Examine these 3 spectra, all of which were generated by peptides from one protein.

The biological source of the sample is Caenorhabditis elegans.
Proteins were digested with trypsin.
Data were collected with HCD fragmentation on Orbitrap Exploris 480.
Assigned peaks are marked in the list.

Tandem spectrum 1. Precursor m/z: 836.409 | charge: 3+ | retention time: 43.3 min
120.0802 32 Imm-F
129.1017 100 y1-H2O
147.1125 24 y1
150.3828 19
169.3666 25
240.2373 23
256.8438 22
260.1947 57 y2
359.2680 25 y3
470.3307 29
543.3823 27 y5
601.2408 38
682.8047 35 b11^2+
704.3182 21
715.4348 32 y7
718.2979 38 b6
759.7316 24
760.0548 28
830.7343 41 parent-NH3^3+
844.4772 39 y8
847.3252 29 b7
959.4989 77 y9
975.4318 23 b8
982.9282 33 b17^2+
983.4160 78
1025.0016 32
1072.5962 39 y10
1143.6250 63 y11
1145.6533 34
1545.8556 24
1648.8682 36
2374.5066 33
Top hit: DDTKEEEKNFQALDEGDIAVLK
Confidence: 0.99

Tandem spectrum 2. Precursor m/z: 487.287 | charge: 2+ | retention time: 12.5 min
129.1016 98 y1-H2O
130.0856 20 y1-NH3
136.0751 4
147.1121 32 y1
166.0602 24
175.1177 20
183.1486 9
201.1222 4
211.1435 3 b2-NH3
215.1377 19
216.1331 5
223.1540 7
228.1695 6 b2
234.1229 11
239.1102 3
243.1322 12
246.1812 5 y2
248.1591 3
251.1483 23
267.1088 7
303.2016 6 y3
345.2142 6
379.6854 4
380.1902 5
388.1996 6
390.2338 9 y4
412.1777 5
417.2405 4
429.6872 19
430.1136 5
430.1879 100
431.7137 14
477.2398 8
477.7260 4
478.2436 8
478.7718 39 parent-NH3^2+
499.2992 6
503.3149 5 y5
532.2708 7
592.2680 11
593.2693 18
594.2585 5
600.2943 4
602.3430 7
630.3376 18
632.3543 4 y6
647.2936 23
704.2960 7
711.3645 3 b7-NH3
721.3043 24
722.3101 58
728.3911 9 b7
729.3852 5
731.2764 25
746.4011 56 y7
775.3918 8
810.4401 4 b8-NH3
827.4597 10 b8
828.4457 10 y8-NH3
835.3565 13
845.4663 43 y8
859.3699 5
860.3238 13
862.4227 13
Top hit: KVNELSGVK
Confidence: 0.99

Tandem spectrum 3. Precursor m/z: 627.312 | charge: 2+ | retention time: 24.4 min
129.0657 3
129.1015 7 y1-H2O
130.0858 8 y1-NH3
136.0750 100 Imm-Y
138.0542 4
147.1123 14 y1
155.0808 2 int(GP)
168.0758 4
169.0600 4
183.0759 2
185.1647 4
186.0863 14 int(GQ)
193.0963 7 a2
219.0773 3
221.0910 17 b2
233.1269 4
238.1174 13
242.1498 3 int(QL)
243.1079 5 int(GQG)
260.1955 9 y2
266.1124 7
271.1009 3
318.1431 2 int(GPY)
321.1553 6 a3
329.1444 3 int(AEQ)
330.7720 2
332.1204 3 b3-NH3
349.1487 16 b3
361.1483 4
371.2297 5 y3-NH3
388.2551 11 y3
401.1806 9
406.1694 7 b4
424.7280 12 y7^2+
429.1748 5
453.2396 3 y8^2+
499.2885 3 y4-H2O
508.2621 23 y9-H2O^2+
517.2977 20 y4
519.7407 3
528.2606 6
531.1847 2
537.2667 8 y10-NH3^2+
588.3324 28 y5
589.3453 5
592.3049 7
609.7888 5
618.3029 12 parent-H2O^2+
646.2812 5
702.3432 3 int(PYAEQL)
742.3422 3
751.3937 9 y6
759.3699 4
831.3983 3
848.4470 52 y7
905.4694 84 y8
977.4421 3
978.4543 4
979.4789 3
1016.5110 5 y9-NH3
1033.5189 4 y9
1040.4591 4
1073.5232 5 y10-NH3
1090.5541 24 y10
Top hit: YGQGPYAEQLK
Confidence: 0.99

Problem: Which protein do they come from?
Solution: 26S proteasome regulatory subunit 7 (rpt-1, Q18787).

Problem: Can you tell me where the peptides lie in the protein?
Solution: DDTKEEEKNFQALDEGDIAVLK (15-36), YGQGPYAEQLK (38-48), KVNELSGVK (60-68).

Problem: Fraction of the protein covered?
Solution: That is 42 of 435 residues, so 10%.